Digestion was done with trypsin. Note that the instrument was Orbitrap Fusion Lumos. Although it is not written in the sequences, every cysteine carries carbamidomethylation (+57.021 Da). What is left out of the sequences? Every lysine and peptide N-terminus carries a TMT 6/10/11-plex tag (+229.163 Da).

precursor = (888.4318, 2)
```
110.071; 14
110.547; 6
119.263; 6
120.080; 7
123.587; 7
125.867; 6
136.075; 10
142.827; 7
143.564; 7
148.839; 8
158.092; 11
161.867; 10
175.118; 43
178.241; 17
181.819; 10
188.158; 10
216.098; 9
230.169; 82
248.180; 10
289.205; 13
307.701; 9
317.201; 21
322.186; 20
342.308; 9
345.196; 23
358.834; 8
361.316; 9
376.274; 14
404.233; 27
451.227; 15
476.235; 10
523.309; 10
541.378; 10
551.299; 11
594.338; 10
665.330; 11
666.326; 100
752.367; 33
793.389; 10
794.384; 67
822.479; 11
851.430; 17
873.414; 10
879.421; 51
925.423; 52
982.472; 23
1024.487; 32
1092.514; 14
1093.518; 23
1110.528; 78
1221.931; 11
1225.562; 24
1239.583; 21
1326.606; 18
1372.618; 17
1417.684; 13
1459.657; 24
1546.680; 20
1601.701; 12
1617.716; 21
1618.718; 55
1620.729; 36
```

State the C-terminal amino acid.
R, that is, arginine.

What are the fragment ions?
y1 175.118
y6 665.330
y7 752.367
y8 851.430
y9 982.472
y10 1110.528
y11 1225.562
y12 1372.618
y13 1459.657
b1 317.201
b2 404.233
b3 551.299
b4 666.326
b5 794.384
b6 925.423
b7 1024.487
b10 1239.583
b11 1326.606
y1-NH3 158.092
y10-H2O 1092.514
b8-H2O 1093.518
a1 289.205
a3 523.309
parent-H2O^2 879.421
int. SGA 216.098
imm(F) 120.080
cleaved tag 230.169

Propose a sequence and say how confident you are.
1. SSFDQMVSGASFQR, very high, 99%

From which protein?
oxoglutarate dehydrogenase (succinyl-transferring) (OGDHL, A0ABI7WQU9), residues 852 to 865.

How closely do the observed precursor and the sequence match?
Expected m/z 888.4328; deviation -1.2 ppm.

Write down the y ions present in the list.
y1, y6, y7, y8, y9, y10, y11, y12 and y13.

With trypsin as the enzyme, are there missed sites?
Count: 0.